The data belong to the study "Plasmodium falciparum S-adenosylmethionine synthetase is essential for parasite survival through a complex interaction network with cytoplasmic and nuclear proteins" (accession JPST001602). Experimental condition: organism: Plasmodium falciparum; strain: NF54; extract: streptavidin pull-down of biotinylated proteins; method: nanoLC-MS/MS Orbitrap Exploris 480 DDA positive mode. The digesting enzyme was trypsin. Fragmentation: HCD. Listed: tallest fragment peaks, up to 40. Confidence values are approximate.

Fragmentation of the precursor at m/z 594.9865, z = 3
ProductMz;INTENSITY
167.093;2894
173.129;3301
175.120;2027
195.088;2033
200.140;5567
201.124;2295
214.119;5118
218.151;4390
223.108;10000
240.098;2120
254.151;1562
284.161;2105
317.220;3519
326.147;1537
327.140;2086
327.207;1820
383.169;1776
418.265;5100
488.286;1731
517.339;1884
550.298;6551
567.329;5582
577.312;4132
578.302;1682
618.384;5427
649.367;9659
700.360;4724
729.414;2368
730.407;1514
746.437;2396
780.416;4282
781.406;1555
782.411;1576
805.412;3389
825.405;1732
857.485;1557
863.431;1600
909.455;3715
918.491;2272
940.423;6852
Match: VAIHEVMEQQTVTVAK - 0.99
Molecular formula: C77H131N21O25S
Matched intensity: 43%
Cleavages seen: 10 of 15
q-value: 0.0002
Neutral mass: 1781.938 Da
Order not fixed by the main ion series: V1-E5, A15-K16
Peak annotations: 649.367 [b(6)], 550.298 [b(5)], 200.140 [y(2)-18], 618.384 [y(6)], 418.265 [y(4)], 218.151 [y(2)], 780.416 [b(7)], 909.455 [b(8)], 317.220 [y(3)], 746.437 [y(7)], 729.414 [y(7)-17], 201.124 [y(2)-17], 517.339 [y(5)], 857.485 [y(8)-17]